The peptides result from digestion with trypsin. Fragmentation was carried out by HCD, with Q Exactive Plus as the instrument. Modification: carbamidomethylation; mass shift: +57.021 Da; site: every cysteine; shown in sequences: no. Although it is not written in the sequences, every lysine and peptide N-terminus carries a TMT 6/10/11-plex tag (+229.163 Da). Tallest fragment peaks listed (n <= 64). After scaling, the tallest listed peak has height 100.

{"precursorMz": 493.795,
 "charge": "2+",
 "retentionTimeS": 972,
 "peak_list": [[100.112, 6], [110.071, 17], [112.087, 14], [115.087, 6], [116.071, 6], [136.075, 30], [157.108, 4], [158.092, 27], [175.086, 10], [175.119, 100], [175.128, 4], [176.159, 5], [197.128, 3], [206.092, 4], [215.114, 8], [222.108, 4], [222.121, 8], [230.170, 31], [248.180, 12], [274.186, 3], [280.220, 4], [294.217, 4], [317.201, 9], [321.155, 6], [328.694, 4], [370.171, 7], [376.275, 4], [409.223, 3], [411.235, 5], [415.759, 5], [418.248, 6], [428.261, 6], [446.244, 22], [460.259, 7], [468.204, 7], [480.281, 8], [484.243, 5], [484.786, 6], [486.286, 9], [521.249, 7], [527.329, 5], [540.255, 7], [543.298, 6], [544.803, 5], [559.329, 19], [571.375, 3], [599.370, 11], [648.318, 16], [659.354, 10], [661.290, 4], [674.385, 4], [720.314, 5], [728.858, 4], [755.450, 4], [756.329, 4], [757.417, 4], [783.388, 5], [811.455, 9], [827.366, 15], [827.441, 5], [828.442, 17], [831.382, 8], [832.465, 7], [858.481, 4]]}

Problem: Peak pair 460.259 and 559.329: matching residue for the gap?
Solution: gap=99.070; residue=valine (V); residue mass=99.068

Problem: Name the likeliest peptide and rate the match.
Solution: TEVPVGR (0.95)

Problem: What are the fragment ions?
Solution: 175.12 is y1 | 230.17 is cleaved tag | 158.09 is y1-NH3 | 559.33 is b3 | 112.09 is imm R-NH3 | 215.11 is y2-NH3 | 460.26 is b2 | 484.79 is parent-H2O^2 | 428.26 is y4 | 527.33 is y5 | 411.24 is y4-NH3 | 157.11 is y1-H2O | 328.69 is y6^2 | 755.45 is b5

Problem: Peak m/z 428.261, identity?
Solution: The ion y4 accounts for m/z 428.261: the last 4 residues (PVGR), charge 1+.

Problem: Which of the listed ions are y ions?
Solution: y1, y4, y5 and y6.

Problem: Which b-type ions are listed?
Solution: b2, b3 and b5.